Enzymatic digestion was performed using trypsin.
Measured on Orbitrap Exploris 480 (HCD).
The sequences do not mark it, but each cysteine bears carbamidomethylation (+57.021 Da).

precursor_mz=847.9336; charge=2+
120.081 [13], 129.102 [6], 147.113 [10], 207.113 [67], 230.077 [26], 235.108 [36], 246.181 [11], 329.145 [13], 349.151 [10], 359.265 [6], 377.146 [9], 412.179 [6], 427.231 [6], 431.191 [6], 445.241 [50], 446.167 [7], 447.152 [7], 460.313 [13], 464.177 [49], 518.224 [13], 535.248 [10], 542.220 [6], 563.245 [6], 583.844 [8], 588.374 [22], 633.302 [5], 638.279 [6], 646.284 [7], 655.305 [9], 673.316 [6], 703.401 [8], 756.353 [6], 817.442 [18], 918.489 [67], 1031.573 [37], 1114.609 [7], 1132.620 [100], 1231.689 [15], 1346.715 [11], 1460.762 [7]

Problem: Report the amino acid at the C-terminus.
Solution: The residue is lysine (K).

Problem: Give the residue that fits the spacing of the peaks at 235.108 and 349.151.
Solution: The residue mass of asparagine (N) is 114.043, which matches the gap of 114.043.

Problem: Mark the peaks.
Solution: 120.081 imm F, 129.102 y(1)-H2O, 147.113 y(1), 207.113 a(2), 230.077 internal ND, 235.108 b(2), 246.181 y(2), 329.145 internal NDV, 349.151 b(3), 359.265 y(3), 377.146 internal FND, 446.167 b(4)-H2O, 447.152 b(4)-NH3, 460.313 y(4), 464.177 b(4), 535.248 a(5), 563.245 b(5), 588.374 y(6), 646.284 b(6)-H2O, 703.401 y(7), 817.442 y(8), 918.489 y(9), 1031.573 y(10), 1114.609 y(11)-H2O, 1132.620 y(11), 1231.689 y(12), 1346.715 y(13), 1460.762 y(14)

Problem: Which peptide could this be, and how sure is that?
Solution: SFNDVTITNDGATIVK (99%)

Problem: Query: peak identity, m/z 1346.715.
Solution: Ion: y(13). m/z: 1346.715. Corresponds to the last 13 residues (DVTITNDGATIVK), charge 1+.

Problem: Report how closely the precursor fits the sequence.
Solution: Error in ppm: +0.2 (calculated m/z 847.9334).

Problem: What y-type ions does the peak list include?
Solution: y1, y2, y3, y4, y6, y7, y8, y9, y10, y11, y12, y13 and y14.